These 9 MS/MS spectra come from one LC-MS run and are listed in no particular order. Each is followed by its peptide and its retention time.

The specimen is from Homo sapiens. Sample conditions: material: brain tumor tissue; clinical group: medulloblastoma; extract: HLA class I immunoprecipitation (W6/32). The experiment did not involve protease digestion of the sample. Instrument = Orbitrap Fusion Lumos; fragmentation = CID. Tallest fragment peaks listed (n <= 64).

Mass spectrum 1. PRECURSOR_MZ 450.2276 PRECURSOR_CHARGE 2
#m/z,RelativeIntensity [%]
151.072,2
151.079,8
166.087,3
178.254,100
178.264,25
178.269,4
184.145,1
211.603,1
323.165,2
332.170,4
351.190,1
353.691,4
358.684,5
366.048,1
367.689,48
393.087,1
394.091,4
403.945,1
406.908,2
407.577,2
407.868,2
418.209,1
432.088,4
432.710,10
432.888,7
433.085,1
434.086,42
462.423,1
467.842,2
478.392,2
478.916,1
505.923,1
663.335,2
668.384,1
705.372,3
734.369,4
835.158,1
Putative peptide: GHRGPSAAF
Est. probability: 0.99
Fragment ions:
mz,ion
166.087,y1
323.165,b7-H2O++
332.170,b7++
351.190,b3
358.684,b8-H2O++
367.689,b8++
663.335,b7
705.372,y7
734.369,b8
tR = 20.6 min

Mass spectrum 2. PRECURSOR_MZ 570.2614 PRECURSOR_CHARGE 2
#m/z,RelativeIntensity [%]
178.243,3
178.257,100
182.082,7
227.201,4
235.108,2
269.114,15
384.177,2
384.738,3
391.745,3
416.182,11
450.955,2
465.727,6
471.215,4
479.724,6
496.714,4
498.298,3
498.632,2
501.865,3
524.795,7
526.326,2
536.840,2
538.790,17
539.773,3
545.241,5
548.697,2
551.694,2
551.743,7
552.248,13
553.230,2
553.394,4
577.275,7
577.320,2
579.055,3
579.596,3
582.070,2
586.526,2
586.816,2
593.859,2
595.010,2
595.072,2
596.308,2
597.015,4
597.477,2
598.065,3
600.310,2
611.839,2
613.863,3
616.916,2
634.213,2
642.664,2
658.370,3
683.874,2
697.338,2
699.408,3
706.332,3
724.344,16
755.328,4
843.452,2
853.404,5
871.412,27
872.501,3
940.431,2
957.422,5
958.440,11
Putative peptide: EHNPVFFSY
Est. probability: 0.99
Fragment ions:
mz,ion
182.082,y1
269.114,y2
416.182,y3
471.215,b8-NH3++
479.724,b8++
545.241,y4-H2O
577.275,b5
706.332,b6-H2O
724.344,b6
853.404,b7-H2O
871.412,b7
940.431,b8-H2O
958.440,b8
tR = 59.5 min

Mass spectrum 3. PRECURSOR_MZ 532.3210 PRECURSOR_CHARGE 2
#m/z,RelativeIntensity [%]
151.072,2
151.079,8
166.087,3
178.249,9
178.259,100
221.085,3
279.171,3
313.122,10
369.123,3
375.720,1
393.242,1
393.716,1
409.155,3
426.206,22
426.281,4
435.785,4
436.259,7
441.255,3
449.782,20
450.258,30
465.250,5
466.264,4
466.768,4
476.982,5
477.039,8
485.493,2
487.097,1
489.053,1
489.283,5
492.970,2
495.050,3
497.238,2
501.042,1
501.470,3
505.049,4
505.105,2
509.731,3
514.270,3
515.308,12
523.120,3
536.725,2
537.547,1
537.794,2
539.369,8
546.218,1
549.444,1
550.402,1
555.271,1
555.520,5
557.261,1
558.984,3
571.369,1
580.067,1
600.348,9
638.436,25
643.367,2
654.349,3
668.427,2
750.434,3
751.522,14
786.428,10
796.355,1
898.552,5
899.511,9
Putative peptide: GRVLLVLM[Oxidation]F
Est. probability: 0.99
Fragment ions:
mz,ion
166.087,y1
313.122,y2
426.206,y3
426.281,b4
449.782,b8++
539.369,b5
638.436,b6
751.522,b7
898.552,b8
tR = 77.4 min

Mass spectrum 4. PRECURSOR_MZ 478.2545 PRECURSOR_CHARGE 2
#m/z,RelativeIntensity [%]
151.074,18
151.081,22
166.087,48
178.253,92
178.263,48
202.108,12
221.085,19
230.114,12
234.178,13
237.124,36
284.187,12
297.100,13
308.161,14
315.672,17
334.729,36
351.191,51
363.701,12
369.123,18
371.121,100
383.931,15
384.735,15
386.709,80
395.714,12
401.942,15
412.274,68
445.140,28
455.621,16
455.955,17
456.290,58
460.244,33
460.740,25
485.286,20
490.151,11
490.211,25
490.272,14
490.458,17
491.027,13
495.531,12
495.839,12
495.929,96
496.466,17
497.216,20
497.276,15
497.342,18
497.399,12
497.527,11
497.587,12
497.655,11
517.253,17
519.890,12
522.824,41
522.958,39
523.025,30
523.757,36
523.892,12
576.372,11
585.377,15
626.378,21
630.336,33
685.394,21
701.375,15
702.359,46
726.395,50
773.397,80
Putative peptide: QTPAHIAAF
Est. probability: 0.99
Fragment ions:
mz,ion
166.087,y1
230.114,b2
237.124,y2
308.161,y3
315.672,b6-H2O++
351.191,b7-H2O++
363.701,y7++
386.709,b8-H2O++
395.714,b8++
517.253,b5-H2O
630.336,b6-H2O
701.375,b7-H2O
702.359,b7-NH3
726.395,y7
773.397,b8-NH3
tR = 42.2 min

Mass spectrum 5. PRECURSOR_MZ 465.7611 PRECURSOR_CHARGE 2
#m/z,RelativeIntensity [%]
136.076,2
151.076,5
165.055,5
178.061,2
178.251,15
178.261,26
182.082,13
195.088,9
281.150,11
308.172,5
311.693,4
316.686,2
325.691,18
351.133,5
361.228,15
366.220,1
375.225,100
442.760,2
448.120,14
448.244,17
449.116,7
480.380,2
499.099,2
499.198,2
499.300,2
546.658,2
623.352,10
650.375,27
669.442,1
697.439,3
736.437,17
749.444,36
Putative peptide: GHIRSVVY
Est. probability: 0.99
Fragment ions:
mz,ion
136.076,imm Y
182.082,y1
195.088,b2
281.150,y2
308.172,b3
316.686,b6-H2O++
325.691,b6++
366.220,b7-H2O++
375.225,b7++
623.352,y5
650.375,b6
736.437,y6
749.444,b7
tR = 27.2 min

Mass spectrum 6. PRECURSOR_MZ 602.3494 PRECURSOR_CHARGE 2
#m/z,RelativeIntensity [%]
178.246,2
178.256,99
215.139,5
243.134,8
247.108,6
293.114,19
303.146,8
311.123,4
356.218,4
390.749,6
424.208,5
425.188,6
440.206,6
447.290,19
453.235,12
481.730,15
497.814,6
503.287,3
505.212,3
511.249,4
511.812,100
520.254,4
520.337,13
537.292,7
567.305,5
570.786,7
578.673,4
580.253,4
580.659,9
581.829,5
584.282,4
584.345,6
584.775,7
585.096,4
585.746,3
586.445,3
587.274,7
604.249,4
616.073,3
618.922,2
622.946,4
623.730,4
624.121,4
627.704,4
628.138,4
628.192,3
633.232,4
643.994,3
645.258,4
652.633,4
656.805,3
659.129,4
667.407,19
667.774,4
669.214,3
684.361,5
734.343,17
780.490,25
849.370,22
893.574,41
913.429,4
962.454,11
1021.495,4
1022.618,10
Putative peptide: RHLLFLLEY
Est. probability: 0.99
Fragment ions:
mz,ion
293.114,y2-H2O
311.123,y2
390.749,b6++
424.208,y3
447.290,b7++
503.287,FLLE internal
511.812,b8++
520.337,b4
537.292,y4
667.407,b5
684.361,y5
780.490,b6
893.574,b7
1022.618,b8
Probably co-isolated: EIIDFFHHF [z=2] - b2 243.134, y2 303.146, b3 356.218, y3 440.206, y4 587.274, y5 734.343, y6 849.370, y7 962.454
tR = 72.3 min

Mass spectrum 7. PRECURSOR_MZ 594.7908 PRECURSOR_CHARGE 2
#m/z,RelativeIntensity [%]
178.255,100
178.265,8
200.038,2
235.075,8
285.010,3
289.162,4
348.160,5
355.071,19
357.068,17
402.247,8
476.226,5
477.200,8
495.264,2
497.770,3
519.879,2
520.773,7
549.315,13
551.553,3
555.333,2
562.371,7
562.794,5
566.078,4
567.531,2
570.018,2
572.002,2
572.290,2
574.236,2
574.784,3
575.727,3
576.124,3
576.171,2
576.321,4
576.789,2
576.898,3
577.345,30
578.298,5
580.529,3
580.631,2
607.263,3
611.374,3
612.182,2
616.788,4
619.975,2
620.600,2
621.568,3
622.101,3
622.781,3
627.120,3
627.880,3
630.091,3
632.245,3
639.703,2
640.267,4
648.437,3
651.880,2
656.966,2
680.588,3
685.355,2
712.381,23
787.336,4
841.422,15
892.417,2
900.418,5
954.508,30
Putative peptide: SM[Oxidation]LEYFINR
Est. probability: 0.99
Fragment ions:
mz,ion
235.075,b2
289.162,y2
348.160,b3
402.247,y3
477.200,b4
549.315,y4
562.794,parent-CH4SO++
640.267,b5
712.381,y5
787.336,b6
841.422,y6
900.418,b7
954.508,y7
tR = 59.9 min

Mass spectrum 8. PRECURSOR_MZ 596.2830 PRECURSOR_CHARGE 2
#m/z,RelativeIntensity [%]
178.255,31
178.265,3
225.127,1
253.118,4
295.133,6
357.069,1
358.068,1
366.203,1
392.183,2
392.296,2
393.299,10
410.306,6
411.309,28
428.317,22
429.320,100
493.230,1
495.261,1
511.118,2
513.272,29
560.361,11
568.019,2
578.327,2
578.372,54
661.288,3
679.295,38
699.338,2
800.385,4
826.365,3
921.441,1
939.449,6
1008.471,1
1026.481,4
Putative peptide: DLYTGEFLSF
Est. probability: 0.99
Fragment ions:
mz,ion
253.118,y2
366.203,y3
392.183,b3
493.230,b4
495.261,y4-H2O
513.272,y4
661.288,b6-H2O
679.295,b6
699.338,y6
800.385,y7
826.365,b7
921.441,b8-H2O
939.449,b8
1008.471,b9-H2O
1026.481,b9
tR = 95.4 min

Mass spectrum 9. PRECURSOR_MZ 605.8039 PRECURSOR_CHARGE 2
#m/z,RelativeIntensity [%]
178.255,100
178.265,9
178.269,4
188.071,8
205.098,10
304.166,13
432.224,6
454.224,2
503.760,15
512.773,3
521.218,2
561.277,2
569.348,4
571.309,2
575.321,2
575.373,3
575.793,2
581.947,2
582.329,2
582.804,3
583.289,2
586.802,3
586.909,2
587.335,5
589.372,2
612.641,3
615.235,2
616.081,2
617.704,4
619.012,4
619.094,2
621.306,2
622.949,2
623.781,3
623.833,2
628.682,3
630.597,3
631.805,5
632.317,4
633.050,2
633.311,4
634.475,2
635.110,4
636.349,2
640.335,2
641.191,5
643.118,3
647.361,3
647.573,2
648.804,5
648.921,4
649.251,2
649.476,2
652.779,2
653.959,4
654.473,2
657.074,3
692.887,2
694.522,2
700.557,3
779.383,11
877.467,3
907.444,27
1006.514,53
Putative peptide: DAFARAFQVW
Est. probability: 0.99
Fragment ions:
mz,ion
205.098,y1
304.166,y2
432.224,y3
454.224,b8++
503.760,b9++
512.773,y8++
561.277,b5
632.317,b6
633.311,y5-NH3
779.383,b7
877.467,y7
907.444,b8
1006.514,b9
tR = 77.5 min